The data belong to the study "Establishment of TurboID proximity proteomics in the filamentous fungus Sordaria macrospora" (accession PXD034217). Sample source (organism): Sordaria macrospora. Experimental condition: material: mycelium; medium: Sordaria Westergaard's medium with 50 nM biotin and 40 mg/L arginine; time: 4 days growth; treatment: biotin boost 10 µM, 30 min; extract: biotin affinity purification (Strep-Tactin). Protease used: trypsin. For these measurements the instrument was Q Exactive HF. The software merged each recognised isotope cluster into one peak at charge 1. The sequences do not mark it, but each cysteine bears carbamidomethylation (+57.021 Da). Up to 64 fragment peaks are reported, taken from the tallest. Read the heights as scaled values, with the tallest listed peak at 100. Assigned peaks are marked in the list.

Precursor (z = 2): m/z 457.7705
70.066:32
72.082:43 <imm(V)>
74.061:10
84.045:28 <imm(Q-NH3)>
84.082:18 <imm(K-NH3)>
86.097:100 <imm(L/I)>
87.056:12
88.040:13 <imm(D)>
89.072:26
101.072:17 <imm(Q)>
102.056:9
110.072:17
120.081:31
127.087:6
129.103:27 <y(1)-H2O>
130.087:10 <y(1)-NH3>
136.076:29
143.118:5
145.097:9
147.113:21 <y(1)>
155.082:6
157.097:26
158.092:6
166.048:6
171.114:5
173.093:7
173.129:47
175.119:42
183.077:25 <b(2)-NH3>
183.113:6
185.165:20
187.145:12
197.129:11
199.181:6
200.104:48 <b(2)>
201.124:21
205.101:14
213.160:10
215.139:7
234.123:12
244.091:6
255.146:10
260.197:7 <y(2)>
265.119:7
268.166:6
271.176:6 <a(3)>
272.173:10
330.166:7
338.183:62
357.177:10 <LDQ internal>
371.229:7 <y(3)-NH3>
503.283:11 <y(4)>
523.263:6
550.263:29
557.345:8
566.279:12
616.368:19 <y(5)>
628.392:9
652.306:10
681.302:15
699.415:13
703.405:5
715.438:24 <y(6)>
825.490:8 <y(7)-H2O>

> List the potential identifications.
* AQVLDQIK: 0.99